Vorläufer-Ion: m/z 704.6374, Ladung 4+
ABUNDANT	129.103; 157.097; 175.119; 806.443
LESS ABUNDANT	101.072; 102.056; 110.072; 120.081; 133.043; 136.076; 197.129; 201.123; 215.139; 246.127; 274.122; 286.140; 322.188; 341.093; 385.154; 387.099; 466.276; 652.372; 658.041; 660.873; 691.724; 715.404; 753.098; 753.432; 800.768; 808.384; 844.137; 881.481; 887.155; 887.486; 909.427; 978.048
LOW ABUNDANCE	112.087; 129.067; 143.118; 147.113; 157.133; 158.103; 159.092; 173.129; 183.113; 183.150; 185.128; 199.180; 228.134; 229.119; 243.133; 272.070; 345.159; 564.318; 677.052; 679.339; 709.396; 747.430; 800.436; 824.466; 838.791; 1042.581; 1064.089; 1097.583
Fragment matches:
  129.103 a2+
  157.097 b2+
  806.443 y21+++
  175.119 y1+
  120.081 imm(F)
  753.432 y20+++ isotope
  286.140 b3+
  660.873 y11++
  246.127 int(IC[Carbamidomethyl]-CO)
  715.404 y19+++
  887.486 y23+++ isotope
  753.098 y20+++
  215.139 int(EI-CO)
  102.056 imm(E)
  133.043 imm(C(cam))
  466.276 y8++
  844.137 y22+++
  274.122 int(IC[Carbamidomethyl])
  658.041 y17+++
  201.123 int(VE-CO)
  887.155 y23+++
  691.724 y18+++
  978.048 y17-NH3++
  112.087 imm(R-NH3)
  185.128 int(IA)
  1064.089 y19-NH3++
  157.133 int(IA-CO)
  243.133 int(EI)
  229.119 int(VE)
  1042.581 y9-H2O+
  345.159 int(C[Carbamidomethyl]IA)
  228.134 int(NL)
Proposed peptide: GVEIC[Carbamidomethyl]IATPGRLIDFLESGKTNLRR - strong, 90%
Error: +1.1 ppm
Intensity explained: 75%
Cleavages seen: 10 of 24
Species: Homo sapiens
Observed mass: 2814.520 Da
Stretches of unproven order: G1-V2, P9-D14, F15-E17, S18-R24

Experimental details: Sample organism: Homo sapiens. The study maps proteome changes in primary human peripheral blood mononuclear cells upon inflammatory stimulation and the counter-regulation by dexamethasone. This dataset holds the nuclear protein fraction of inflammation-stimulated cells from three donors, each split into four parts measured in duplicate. Recorded for this sample: material: peripheral blood mononuclear cells; treatment: inflammatory stimulation; extract: nuclear proteins; method: Q Exactive LC-MS/MS. The proteins underwent trypsin digestion. Fragmentation method: HCD.